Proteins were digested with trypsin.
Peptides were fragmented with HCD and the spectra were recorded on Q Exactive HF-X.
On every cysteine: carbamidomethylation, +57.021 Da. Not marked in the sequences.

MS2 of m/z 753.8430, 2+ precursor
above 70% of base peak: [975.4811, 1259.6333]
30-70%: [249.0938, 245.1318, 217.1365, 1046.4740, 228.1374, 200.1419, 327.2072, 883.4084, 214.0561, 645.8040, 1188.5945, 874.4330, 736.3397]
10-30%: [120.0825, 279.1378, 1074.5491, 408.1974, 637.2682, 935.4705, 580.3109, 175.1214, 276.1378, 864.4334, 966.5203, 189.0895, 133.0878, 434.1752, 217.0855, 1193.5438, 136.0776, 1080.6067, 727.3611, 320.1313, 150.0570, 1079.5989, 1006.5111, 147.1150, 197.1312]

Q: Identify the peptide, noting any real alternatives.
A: SEPFYFVCDGSAK, 0.99

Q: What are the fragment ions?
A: y1 = 147.12 | y6 = 637.27 | y7 = 736.34 | y8 = 883.41 | y9 = 1046.47 | y10 = 1193.54 | y11^2 = 645.80 | b2 = 217.09 | y2-H2O = 200.14 | a2 = 189.09 | int. PFY = 408.20 | immonium F = 120.08 | immonium Y = 136.08

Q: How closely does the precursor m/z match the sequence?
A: Against the calculated m/z of 753.8321, the error is +14.4 ppm.

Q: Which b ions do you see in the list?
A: b2.

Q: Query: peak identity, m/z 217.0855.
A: The peak at m/z 217.0855 belongs to b2, i.e. the first 2 residues (SE), charge 1+.

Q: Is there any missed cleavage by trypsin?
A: No missed sites.